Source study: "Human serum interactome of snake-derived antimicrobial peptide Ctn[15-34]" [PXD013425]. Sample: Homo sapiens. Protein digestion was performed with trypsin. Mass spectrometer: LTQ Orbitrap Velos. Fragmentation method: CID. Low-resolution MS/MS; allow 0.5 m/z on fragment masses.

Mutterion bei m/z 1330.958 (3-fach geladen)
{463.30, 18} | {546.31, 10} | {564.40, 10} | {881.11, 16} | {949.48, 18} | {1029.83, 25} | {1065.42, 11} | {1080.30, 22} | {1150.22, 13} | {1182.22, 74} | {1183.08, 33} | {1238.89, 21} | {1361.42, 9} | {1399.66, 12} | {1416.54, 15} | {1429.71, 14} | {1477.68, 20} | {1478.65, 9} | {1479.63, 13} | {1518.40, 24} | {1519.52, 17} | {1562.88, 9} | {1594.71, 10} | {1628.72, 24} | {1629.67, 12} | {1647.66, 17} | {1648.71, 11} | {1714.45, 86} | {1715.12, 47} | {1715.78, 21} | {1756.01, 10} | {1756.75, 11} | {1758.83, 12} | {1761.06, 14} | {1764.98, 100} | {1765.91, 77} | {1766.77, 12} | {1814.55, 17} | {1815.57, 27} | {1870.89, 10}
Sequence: HLIVTPSGC(+47.98)GEQNMIGM(+15.99)TPTVIAVHYLDETEQWEK (outside chance)
Assignments:
949.48  y7+
1477.68  y11+
1647.66  y13+
881.11  y14++
1029.83  y17++
1080.30  y18++
1182.22  y20++
1238.89  y21++
1361.42  y23++
1518.40  y26++
1714.45  y30++
1764.98  y31++
1814.55  y32++
1870.89  y33++
463.30  b4+
564.40  b5+
1628.72  b15+
1756.01  y31-H2O++
546.31  b5-H2O+
1478.65  y11+ isotope
1629.67  b15+ isotope
1648.71  y13+ isotope